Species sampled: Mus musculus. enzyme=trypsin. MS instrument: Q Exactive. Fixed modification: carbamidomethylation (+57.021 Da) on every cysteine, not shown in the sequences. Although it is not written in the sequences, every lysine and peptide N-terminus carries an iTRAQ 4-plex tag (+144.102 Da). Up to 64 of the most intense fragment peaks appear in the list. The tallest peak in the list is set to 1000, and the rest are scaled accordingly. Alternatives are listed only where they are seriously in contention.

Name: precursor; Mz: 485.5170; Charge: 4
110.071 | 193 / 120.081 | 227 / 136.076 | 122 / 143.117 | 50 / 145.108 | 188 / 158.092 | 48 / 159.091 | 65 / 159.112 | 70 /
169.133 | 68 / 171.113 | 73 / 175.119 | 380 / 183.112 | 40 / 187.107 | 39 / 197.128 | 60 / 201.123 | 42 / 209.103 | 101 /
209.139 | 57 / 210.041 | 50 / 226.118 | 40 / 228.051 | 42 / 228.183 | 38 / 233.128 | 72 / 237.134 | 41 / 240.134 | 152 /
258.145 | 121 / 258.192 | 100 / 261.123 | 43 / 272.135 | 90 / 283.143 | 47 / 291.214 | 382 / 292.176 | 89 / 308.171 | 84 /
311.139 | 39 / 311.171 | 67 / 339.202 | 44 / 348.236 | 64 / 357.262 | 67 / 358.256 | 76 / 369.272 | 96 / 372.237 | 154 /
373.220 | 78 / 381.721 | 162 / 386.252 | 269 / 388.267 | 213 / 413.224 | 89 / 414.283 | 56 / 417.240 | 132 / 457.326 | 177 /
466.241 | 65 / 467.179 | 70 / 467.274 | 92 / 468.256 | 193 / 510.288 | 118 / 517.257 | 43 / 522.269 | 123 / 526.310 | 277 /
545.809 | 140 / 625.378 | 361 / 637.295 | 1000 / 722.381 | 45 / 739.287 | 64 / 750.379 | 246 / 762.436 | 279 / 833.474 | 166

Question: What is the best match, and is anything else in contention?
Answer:
- FTEDLVASVAHVLTHR (confidence 99%)

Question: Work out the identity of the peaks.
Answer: Imm-H at 110.071; Imm-F at 120.081; internal VA-CO at 143.117; whole tag at 145.108; y1-NH3 at 158.092; internal SV-CO at 159.112; internal VA at 171.113; y1 at 175.119; internal SV at 187.107; internal AH at 209.103; internal HV-CO at 209.139; internal HV at 237.134; internal VAS-H2O at 240.134; internal VAS at 258.145; b1 at 292.176; internal VAH at 308.171; y6++ at 381.721; y3 at 413.224; y7++ at 417.240; y9++ at 510.288; b3 at 522.269; y4 at 526.310; y10++ at 545.809; y5 at 625.378; b4 at 637.295; a5 at 722.381; b5 at 750.379; y6 at 762.436; y7 at 833.474

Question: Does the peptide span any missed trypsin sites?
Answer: Zero missed sites.

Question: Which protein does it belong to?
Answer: MTOR-associated protein MEAK7 (Meak7, Q8K0P3), residues 127 to 142.

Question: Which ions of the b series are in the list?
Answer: b1, b3, b4 and b5.

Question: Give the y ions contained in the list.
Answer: y1, y3, y4, y5, y6, y7, y9 and y10.